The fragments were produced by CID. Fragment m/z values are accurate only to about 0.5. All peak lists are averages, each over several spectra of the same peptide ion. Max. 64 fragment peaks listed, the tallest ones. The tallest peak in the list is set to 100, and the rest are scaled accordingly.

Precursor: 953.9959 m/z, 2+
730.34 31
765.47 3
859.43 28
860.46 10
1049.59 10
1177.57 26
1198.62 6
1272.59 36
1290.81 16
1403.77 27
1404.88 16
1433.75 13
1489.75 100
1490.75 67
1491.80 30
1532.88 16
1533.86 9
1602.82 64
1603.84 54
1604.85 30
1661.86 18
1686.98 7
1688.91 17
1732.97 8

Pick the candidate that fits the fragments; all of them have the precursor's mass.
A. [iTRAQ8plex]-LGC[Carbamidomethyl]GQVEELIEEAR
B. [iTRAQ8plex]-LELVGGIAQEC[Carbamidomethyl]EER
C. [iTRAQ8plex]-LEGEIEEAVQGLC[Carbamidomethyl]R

A, i.e. [iTRAQ8plex]-LGC[Carbamidomethyl]GQVEELIEEAR. Series b and y, matched ions: 10 for A, 3 for B and 2 for C.

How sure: near certain
Identified fragments: 730.34 = y6 | 859.43 = y7 | 860.46 = y7 isotope | 1177.57 = b8 | 1198.62 = y10-17 | 1272.59 = y11 | 1290.81 = b9 | 1403.77 = b10 | 1404.88 = b10 isotope | 1489.75 = y13 | 1490.75 = y13 isotope | 1532.88 = b11 | 1533.86 = b11 isotope | 1661.86 = b12 | 1732.97 = b13